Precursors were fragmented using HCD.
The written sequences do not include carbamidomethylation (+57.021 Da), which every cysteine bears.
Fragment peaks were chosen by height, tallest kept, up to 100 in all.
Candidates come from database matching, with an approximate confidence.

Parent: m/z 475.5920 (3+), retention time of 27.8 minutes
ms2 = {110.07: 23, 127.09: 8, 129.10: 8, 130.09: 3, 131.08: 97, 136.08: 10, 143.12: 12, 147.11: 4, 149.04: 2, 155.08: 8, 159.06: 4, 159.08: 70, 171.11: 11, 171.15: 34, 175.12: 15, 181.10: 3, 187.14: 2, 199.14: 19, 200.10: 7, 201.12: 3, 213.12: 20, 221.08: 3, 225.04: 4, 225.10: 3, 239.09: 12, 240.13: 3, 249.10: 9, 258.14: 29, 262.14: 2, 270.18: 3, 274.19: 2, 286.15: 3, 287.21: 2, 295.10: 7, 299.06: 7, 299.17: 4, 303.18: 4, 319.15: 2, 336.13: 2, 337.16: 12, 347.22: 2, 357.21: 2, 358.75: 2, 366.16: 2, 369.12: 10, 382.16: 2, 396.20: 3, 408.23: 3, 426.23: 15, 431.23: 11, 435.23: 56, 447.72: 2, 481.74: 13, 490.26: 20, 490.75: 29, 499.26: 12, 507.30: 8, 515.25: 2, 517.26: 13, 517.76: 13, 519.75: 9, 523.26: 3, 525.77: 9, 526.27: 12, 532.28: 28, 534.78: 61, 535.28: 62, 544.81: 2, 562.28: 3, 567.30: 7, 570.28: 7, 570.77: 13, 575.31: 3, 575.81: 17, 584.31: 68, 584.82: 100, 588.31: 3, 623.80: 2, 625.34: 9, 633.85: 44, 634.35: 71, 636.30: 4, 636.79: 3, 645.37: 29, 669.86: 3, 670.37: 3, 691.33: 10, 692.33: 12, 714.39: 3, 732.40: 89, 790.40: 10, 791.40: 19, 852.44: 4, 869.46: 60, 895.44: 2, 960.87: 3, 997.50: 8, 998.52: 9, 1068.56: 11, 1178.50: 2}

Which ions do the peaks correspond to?
175.12: y1 +R, 303.18: y2 +Q, 431.23: y3 +Q, 532.28: y4 +T, 645.37: y5 +L, 732.40: y6 +S, 869.46: y7 +H, 435.23: y7^2, 499.26: y8^2 +Q, 1068.56: y9 +A, 534.78: y9^2, 584.31: y10^2 +V, 633.85: y11^2 +V, 159.08: b2 +SA, 258.14: b3 +V, 357.21: b4 +V, 286.15: y2-NH3, 515.25: y4-NH3, 714.39: y6-H2O, 852.44: y7-NH3, 426.23: y7-H2O^2, 490.26: y8-H2O^2, 490.75: y8-NH3^2, 525.77: y9-H2O^2, 575.31: y10-H2O^2, 625.34: y11-NH3^2, 240.13: b3-H2O, 131.08: a2, 143.12: internal-AV-CO, 171.11: internal-AV, 171.15: internal-VV-CO, 199.14: internal-VV, 200.10: internal-AQ, 201.12: internal-SL, 225.10: internal-HS, 270.18: internal-AVV, 299.17: internal-VAQ, 337.16: internal-AQH, 110.07: immonium H, 535.28: y9^2 isotope

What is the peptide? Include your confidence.
SAVVAQHSLTQQR
Probability: 99%
Other possibilities: none found

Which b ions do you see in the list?
b2, b3 and b4.

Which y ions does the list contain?
y1, y2, y3, y4, y5, y6, y7, y8, y9, y10 and y11.

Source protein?
E3 ubiquitin-protein ligase RNF146 (RNF146, Q9NTX7), residues 300 to 312.